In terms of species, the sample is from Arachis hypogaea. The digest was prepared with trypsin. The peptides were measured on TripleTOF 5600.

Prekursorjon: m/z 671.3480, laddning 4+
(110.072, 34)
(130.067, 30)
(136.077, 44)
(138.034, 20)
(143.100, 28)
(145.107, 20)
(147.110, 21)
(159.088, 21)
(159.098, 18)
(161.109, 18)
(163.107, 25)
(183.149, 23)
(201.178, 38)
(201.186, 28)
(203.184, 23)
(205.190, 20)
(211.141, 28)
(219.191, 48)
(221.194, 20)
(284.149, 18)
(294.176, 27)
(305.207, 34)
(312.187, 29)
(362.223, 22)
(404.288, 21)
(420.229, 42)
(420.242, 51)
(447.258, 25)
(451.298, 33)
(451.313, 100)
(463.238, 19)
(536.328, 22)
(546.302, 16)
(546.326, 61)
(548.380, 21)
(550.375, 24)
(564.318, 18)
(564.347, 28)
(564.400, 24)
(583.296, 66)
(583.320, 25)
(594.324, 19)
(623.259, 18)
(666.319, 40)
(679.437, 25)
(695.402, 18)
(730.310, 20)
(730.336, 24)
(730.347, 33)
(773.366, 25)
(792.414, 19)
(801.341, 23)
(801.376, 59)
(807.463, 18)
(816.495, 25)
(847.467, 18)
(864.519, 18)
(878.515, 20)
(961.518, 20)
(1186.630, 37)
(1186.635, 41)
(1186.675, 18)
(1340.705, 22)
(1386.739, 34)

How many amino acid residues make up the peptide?
18 amino acid residues.

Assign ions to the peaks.
451.31 y1, 564.40 y2, 679.44 y3, 816.50 y4, 1186.64 y7, 420.24 b1, 583.30 b2, 730.34 b3, 801.38 b4, 623.26 internal PWSHD, 110.07 immonium H, 136.08 immonium Y

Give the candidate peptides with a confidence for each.
[+304.2054]-DYM[+15.9949]APSTPITVPWSHDLK[+304.2054]
Match confidence: 99%

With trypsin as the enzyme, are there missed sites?
The peptide contains none.